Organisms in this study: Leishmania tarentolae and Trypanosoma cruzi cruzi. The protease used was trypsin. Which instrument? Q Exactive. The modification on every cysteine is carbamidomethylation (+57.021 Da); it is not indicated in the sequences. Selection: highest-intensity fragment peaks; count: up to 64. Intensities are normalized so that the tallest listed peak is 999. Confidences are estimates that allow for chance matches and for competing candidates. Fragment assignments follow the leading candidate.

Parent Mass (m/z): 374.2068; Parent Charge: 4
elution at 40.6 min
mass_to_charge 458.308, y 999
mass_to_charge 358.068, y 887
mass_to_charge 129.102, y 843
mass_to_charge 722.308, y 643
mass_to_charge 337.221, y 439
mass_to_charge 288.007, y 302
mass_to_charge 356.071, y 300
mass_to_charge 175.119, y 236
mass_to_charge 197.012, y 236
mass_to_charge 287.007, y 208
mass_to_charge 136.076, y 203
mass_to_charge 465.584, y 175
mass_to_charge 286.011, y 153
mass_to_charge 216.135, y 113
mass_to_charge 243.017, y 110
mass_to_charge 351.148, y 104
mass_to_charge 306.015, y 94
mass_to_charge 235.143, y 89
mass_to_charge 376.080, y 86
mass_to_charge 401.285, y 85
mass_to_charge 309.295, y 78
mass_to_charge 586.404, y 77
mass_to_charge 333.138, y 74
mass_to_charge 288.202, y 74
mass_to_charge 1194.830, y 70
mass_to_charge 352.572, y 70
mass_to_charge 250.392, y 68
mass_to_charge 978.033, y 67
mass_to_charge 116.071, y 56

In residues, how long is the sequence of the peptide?
The peptide is 13 residues long.

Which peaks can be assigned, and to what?
175.119 = y1+ +R | 288.202 = y2+ +I | 401.285 = y3+ +I | 458.308 = y4+ +G | 586.404 = y5+ +K | 337.221 = y6++ +S | 465.584 = y12+++ | 235.143 = a2+ | 136.076 = Y immonium

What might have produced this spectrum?
VYRETGDSKGIIR (0.99)

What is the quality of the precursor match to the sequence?
Computed m/z 374.2072, giving -1.1 ppm error.

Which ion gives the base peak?
m/z 458.308, ion y4+, the last 4 residues (GIIR), charge 1+.

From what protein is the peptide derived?
Uncharacterized protein (C3747_28g79, A0A2V2X490, Trypanosoma cruzi), residues 293 to 305.

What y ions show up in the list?
y1, y2, y3, y4, y5, y6 and y12.